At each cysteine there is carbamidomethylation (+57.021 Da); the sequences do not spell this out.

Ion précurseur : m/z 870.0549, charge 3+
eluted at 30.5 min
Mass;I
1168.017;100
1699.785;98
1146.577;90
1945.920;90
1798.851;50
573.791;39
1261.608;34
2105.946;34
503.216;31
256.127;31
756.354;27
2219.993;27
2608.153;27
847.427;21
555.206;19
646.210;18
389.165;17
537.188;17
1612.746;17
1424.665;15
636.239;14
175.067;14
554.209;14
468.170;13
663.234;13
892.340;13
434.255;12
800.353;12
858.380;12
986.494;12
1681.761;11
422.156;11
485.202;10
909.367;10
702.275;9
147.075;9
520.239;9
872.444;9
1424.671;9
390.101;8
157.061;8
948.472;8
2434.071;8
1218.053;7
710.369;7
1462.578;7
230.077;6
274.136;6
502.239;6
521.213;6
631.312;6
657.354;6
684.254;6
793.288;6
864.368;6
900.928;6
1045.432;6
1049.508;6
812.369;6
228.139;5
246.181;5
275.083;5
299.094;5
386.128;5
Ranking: {"SSVDNCFVSTSYDPTTHFESTVK": "near certain"}
Mods: only the fixed ones
Monoisotopic mass: 2607.1435 Da
Explained intensity: 78%
Backbone bonds with an ion: 18 of 22
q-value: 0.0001
From protein: Guanosine nucleotide diphosphate dissociation inhibitor (CEY00_Acc07949, A0A2R6RE10)
Position in protein: 394-416
Protein's organism: Actinidia chinensis
Precursor neutral mass: 2607.143 Da
Annotation: [(147.075, "a2"), (157.061, "b2-H2O"), (230.077, "internal DN"), (246.181, "y2"), (256.127, "b3-H2O"), (274.136, "b3"), (389.165, "b4"), (434.255, "y4"), (485.202, "b5-H2O"), (503.216, "b5"), (521.213, "internal NCFV"), (573.791, "y10²⁺"), (631.312, "y11²⁺"), (646.210, "b6-NH3"), (663.234, "b6"), (710.369, "y6"), (756.354, "y13²⁺"), (793.288, "b7-NH3"), (847.427, "y7"), (864.368, "parent-NH3³⁺"), (892.340, "b8-NH3"), (909.367, "b8"), (948.472, "y8"), (1049.508, "y9"), (1146.577, "y10"), (1168.017, "y20²⁺"), (1261.608, "y11"), (1424.671, "y12"), (1462.578, "b13"), (1612.746, "y14"), (1681.761, "y15-H2O"), (1699.785, "y15"), (1798.851, "y16"), (1945.920, "y17"), (2105.946, "y18"), (2219.993, "y19"), (2434.071, "y21"), (2608.153, "parent")]

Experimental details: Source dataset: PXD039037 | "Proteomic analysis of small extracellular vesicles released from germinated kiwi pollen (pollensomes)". This one is from Actinidia chinensis. Cleavage enzyme: trypsin. Recorded on TripleTOF 6600.